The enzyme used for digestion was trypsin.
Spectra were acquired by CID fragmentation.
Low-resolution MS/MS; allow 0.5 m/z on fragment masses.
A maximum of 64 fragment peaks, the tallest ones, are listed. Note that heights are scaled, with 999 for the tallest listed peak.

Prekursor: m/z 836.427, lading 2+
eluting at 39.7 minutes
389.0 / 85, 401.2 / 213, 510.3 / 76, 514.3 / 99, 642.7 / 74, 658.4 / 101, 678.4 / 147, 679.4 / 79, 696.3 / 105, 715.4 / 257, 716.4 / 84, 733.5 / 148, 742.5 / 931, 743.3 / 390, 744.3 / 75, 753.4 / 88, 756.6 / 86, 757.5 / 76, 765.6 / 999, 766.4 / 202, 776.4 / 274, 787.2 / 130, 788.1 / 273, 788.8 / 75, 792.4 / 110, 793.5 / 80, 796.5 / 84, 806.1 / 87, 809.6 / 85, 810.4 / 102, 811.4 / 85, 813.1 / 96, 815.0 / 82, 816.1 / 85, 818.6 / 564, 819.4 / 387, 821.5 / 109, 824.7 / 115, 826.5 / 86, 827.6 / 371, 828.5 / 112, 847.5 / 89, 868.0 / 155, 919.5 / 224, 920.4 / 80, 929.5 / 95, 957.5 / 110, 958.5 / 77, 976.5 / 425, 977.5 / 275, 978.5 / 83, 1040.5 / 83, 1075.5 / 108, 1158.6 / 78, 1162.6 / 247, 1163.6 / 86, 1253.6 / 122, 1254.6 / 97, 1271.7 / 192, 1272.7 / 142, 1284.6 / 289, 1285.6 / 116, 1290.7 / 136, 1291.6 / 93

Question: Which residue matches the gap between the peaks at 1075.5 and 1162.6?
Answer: The spacing comes out at 87.1. That corresponds to serine (S), residue mass 87.0.

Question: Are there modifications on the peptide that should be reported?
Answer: Negative.

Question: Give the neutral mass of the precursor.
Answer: Mass (neutral) 1670.839 Da, computed as (m/z − 1.00728) × 2.

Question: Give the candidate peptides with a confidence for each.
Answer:
  AAPAAGASVGGFGGSLPER (confidence 99%)

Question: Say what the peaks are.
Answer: 401.2 y3+ | 510.3 b7+ | 514.3 y4+ | 658.4 y6+ | 678.4 b9-H2O+ | 679.4 b9-H2O+ isotope | 696.3 b9+ | 715.4 y7+ | 716.4 y7+ isotope | 753.4 b10+ | 765.6 y17++ | 792.4 b11-H2O+ | 810.4 b11+ | 827.6 precursor-H2O++ | 919.5 y9+ | 920.4 y9+ isotope | 929.5 a12+ | 957.5 b12+ | 976.5 y10+ | 977.5 y10+ isotope | 1075.5 y11+ | 1158.6 b15+ | 1162.6 y12+ | 1163.6 y12+ isotope | 1253.6 b16-H2O+ | 1254.6 b16-H2O+ isotope | 1271.7 b16+ | 1290.7 y14+ | 1291.6 y14+ isotope

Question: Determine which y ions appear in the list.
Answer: y3, y4, y6, y7, y9, y10, y11, y12, y14 and y17.